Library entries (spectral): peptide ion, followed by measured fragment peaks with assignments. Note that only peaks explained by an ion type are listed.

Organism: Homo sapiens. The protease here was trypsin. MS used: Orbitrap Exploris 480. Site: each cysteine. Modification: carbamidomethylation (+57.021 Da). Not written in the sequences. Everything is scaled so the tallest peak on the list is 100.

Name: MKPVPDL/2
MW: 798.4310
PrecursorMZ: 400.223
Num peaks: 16
132.102 91 y1
229.119 4 y2-H2O
247.129 33 y2
260.143 19 b2
325.225 23 internal-KPV
326.175 10 y3-H2O
334.676 4 b6 2+
340.169 6 b3-NH3
344.181 100 y3
357.198 9 b3
409.209 45 internal-PVPD
439.237 23 b4-NH3
456.260 17 b4
540.295 5 y5
650.387 5 y6-H2O
668.398 33 y6
Conf.: very high, 99%